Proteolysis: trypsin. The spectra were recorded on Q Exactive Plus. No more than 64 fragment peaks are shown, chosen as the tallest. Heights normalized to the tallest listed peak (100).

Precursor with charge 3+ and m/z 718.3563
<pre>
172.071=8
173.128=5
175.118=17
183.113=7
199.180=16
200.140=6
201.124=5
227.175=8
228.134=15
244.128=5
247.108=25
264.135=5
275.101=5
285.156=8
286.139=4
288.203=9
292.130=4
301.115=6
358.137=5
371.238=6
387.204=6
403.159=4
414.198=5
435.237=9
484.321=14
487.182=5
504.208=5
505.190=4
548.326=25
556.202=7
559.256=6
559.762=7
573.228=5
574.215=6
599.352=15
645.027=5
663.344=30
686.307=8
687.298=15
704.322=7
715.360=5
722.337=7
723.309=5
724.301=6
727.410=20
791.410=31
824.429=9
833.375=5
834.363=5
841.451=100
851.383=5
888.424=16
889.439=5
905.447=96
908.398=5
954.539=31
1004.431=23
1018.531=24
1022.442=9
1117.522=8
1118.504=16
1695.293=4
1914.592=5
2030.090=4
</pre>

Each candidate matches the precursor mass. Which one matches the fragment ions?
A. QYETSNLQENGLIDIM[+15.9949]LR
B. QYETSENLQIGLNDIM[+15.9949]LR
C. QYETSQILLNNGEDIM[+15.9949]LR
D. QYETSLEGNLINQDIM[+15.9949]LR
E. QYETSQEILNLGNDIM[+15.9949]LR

Option D: QYETSLEGNLINQDIM[+15.9949]LR. Matched fragment ions of the b and y series: 6 for A, 6 for B, 6 for C, 13 for D and 6 for E.

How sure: secure
Ions assigned: 175.118 [y1] | 288.203 [y2] | 435.237 [y3] | 548.326 [y4] | 663.344 [y5] | 791.410 [y6] | 905.447 [y7] | 1018.531 [y8] | 292.130 [b2] | 722.337 [b6] | 851.383 [b7] | 908.398 [b8] | 1022.442 [b9] | 371.238 [y3-CH4SO] | 484.321 [y4-CH4SO] | 599.352 [y5-CH4SO] | 727.410 [y6-CH4SO] | 387.204 [y6-H2O++] | 841.451 [y7-CH4SO] | 888.424 [y7-NH3] | 954.539 [y8-CH4SO] | 275.101 [b2-NH3] | 403.159 [b3-H2O] | 504.208 [b4-H2O] | 505.190 [b4-NH3] | 704.322 [b6-H2O] | 833.375 [b7-H2O] | 834.363 [b7-NH3] | 1004.431 [b9-H2O] | 1117.522 [b10-H2O] | 1118.504 [b10-NH3] | 264.135 [a2] | 172.071 [GN internal] | 173.128 [SL-CO internal] | 183.113 [SL-H2O internal] | 199.180 [LI-CO internal] | 200.140 [NL-CO internal] | 201.124 [SL internal] | 227.175 [LI internal] | 228.134 [NL internal] | 285.156 [GNL internal] | 301.115 [EGN internal] | 358.137 [NQD internal] | 414.198 [LEGN internal]